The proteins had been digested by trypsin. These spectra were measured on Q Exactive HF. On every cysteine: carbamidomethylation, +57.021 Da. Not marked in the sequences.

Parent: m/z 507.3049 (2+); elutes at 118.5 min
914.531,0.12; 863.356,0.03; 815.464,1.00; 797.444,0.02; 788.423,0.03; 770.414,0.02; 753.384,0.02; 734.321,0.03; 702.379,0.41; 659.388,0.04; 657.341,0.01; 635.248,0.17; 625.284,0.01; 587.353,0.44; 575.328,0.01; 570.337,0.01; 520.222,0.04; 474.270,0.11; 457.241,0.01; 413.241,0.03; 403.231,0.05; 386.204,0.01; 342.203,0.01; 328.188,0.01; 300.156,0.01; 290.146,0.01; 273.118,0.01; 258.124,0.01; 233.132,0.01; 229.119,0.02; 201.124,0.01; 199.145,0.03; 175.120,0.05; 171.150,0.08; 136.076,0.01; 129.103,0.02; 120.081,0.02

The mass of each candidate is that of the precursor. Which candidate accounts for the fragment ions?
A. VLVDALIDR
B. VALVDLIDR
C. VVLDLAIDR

VVLDLAIDR, listed as C. Matched b and y ions stand at 6 for A, 4 for B and 9 for C.

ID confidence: 99%
Matched peaks:
y1 175.120
y2 290.146
y3 403.231
y4 474.270
y5 587.353
y6 702.379
y7 815.464
y8 914.531
b2 199.145
y2-NH3 273.118
y3-NH3 386.204
y4-NH3 457.241
a2 171.150
int LD-CO 201.124
int LD 229.119
int DLA 300.156
int VLD 328.188
int LDL 342.203
int LDLA 413.241